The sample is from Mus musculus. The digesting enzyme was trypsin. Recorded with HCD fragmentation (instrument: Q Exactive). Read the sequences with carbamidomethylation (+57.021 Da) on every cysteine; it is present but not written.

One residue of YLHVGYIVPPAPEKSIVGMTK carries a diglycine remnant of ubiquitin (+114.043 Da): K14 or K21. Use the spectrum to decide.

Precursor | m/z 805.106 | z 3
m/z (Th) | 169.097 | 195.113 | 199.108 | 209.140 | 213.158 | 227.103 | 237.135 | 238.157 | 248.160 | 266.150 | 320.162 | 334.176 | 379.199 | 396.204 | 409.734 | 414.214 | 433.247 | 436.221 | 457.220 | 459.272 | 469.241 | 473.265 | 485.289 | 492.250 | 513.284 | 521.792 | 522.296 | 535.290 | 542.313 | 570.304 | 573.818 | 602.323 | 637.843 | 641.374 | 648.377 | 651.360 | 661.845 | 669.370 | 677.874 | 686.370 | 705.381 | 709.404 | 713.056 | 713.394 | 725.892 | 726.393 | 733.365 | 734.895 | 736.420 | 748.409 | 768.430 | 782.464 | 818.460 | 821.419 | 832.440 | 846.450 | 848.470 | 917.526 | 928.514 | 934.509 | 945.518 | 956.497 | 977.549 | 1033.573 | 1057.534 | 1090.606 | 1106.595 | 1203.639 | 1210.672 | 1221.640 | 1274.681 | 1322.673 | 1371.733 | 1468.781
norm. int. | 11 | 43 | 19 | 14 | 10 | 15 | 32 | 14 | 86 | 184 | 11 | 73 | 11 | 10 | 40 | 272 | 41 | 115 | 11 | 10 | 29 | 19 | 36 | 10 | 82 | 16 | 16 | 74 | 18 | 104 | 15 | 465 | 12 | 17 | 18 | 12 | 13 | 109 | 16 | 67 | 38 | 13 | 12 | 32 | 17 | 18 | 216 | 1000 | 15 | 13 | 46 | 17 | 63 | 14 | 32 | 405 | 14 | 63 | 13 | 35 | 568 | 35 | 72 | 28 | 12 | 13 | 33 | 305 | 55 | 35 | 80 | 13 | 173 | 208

Site assignment: K14 (YLHVGYIVPPAPEK(+114.04)SIVGMTK). Compatible with y2 at 248.160, y4 at 436.221 and y5 at 535.290: K14. Not compatible: K21.

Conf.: very high
Assignments:
248.160 → y2
379.199 → y3
436.221 → y4
535.290 → y5
648.377 → y6
977.549 → y8
1106.595 → y9
1203.639 → y10
602.323 → y10++
1274.681 → y11
637.843 → y11++
1371.733 → y12
686.370 → y12++
1468.781 → y13
734.895 → y13++
713.056 → y19+++
414.214 → b3
513.284 → b4
570.304 → b5
733.365 → b6
846.450 → b7
945.518 → b8
473.265 → b8++
521.792 → b9++
1210.672 → b11
725.892 → y13-H2O++
726.393 → y13-NH3++
396.204 → b3-H2O
485.289 → a4
818.460 → a7
917.526 → a8
169.097 → PA internal
195.113 → PP internal
199.108 → PE-CO internal
209.140 → HV-CO internal
213.158 → IV internal
227.103 → PE internal
237.135 → HV internal
266.150 → PPA internal
320.162 → VGY internal
334.176 → GYI internal
433.247 → VGYI internal
457.220 → HVGY internal
469.241 → PEK(+114.04) internal
768.430 → PEK(+114.04)SIV internal
522.296 → b9++ isotope